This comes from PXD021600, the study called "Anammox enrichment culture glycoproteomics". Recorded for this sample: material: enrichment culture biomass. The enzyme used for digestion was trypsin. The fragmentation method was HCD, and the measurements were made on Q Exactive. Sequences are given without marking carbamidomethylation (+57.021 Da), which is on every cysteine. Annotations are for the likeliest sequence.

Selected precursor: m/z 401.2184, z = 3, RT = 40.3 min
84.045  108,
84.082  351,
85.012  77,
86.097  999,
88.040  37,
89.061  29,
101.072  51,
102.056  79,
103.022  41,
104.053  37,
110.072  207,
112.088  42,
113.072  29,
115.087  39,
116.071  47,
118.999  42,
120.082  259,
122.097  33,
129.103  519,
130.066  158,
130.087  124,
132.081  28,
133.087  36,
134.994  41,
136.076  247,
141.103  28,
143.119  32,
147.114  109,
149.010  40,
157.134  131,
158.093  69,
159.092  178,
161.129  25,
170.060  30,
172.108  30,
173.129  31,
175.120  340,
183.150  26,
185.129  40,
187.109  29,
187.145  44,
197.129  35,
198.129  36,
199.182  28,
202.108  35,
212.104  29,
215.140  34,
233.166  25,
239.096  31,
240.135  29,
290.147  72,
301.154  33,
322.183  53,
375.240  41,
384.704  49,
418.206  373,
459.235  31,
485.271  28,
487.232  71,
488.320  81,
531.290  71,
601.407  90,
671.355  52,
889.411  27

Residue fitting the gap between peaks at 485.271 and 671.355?
Delta = 186.084; match: tryptophan (W) (residue mass 186.079).

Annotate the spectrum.
175.120: y1 +R, 290.147: y2 +D, 418.206: y3 +Q, 531.290: y4 +L, 889.411: y7 +GDW, 185.129: b2 +AL, 485.271: b5 +KGD, 671.355: b6 +W, 158.093: y1-NH3, 157.134: a2, 301.154: int KGD, 487.232: int KGDW, 84.045: Imm-Q-NH3, 84.082: Imm-K-NH3, 86.097: Imm-L/I, 88.040: Imm-D, 101.072: Imm-Q, 112.088: Imm-R-NH3, 159.092: Imm-W

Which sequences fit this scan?
* ALKGDWLQDR: 99%

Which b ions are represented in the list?
b2, b5 and b6.

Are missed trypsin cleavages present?
Cleavage was missed after K3, for a total of 1.

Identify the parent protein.
DUF1318 domain-containing protein (KsCSTR_46470, A0A2C9CJF3, Kuenenia stuttgartiensis), residues 110 to 119.

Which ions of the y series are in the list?
y1, y2, y3, y4 and y7.